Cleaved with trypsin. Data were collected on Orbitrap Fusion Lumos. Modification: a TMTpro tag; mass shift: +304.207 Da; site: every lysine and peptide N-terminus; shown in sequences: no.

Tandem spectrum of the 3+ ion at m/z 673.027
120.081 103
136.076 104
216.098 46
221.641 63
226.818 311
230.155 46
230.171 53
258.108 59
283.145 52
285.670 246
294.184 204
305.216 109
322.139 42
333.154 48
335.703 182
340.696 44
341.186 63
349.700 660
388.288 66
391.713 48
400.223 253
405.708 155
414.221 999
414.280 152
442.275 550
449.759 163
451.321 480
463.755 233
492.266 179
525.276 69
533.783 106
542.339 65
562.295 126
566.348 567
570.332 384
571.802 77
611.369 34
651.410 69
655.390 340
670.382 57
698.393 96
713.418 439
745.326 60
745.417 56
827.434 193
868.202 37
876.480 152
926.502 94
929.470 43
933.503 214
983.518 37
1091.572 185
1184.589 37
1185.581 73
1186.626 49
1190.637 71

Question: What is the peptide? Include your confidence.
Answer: HQQEVGTGYFDK 99%

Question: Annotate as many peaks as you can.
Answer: y1 = 451.321, y2 = 566.348, y3 = 713.418, y4 = 876.480, y5 = 933.503, y7 = 1091.572, y8 = 1190.637, b1 = 442.275, b1 2+ = 221.641, b2 = 570.332, b2 2+ = 285.670, b3 = 698.393, b3 2+ = 349.700, b4 = 827.434, b4 2+ = 414.221, b5 = 926.502, b5 2+ = 463.755, b6 = 983.518, b6 2+ = 492.266, b3-H2O 2+ = 340.696, b3-NH3 2+ = 341.186, b4-NH3 2+ = 405.708, b7-H2O 2+ = 533.783, b8-H2O 2+ = 562.295, a1 = 414.280, a2 = 542.339, internal GTG = 216.098, internal QE = 258.108, internal TGY = 322.139, imm(F) = 120.081, imm(Y) = 136.076, intact tag = 305.216

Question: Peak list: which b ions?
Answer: b1, b2, b3, b4, b5 and b6.

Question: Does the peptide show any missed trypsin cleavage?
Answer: Missed sites: 0.

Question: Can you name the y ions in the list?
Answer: y1, y2, y3, y4, y5, y7 and y8.